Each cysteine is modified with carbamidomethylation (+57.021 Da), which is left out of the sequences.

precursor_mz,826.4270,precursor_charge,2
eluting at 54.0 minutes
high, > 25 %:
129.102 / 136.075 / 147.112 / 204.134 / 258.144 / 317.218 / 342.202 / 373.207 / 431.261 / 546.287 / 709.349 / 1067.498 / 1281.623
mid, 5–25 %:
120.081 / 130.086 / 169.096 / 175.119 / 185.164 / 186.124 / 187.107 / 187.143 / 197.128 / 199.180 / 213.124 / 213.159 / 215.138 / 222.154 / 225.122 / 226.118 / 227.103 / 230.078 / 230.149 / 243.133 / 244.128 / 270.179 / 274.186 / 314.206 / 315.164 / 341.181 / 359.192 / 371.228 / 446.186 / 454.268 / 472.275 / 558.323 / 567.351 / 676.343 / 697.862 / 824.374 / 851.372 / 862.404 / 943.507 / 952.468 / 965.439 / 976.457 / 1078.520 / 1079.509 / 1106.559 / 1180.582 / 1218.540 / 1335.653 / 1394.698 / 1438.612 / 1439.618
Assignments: y1 at 147.11; y2 at 204.13; y3 at 317.22; y4 at 431.26; y5 at 546.29; y6 at 709.35; y7 at 824.37; y8 at 952.47; y9 at 1067.50; y10 at 1180.58; y11 at 1281.62; y12++ at 697.86; b3 at 258.14; b4 at 371.23; b5 at 472.28; b9 at 943.51; y1-H2O at 129.10; y1-NH3 at 130.09; y2-H2O at 186.12; y2-NH3 at 187.11; b5-H2O at 454.27; b6-H2O at 567.35; a3 at 230.15; internal LT-CO at 187.14; internal LT-H2O at 197.13; internal LT at 215.14; internal N[Deamidated]N at 230.08; internal DK at 244.13; imm. Y at 136.08
Rank 1: SGILTLDKDYN[Deamidated]NIGK [0.90]; SGILTLDKDYNN[Deamidated]IGK [0.10]
Localization is not certain.
Error: -4.2 ppm | Bond coverage: 12 of 14 | Protein's organism: Mus musculus | Observed mass: 1650.839 Da | Order not shown by the fragments: S1-I3

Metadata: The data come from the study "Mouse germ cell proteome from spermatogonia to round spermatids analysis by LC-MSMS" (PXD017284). The sample was obtained from Mus musculus. Sample conditions: material: male germ cells; fraction: fraction 2. The sample was digested using trypsin. Fragmentation by HCD; spectra measured on Q Exactive HF.